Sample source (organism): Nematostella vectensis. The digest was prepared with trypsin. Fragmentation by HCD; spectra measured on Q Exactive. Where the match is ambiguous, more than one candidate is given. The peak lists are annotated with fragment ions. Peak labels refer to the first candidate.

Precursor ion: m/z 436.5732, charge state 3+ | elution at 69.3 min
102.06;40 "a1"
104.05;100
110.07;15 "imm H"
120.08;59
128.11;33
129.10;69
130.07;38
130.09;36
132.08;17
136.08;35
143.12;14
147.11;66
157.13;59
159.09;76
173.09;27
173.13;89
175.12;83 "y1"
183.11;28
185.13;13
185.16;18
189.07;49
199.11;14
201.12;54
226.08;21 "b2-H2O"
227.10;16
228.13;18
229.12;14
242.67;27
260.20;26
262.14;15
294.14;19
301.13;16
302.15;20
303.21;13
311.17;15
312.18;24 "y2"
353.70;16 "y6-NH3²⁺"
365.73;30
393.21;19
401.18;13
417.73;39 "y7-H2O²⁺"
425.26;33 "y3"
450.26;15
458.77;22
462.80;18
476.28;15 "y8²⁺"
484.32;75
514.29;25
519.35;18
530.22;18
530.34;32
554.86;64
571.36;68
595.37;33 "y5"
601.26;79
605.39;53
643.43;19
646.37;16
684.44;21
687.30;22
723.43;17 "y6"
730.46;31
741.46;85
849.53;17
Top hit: ENIVEQGLLHR
Estimated confidence: firm, 99%
Not ruled out: -
Theoretical neutral mass: 1306.6993 Da
Bond coverage: 6 of 10
Protein: isopentenyl-diphosphate Delta-isomerase (NEMVEDRAFT_v1g121175, A7SK28)
Location: 41-51
Residues the ladder does not order: E1-I3, V4-E5, G7-L8
Probable second peptide in the scan: MGLSPVLR (2+, m/z 436.76): b2 189.07, b3 302.15, y4 484.32, y5 571.36, y6 684.44, y7 741.46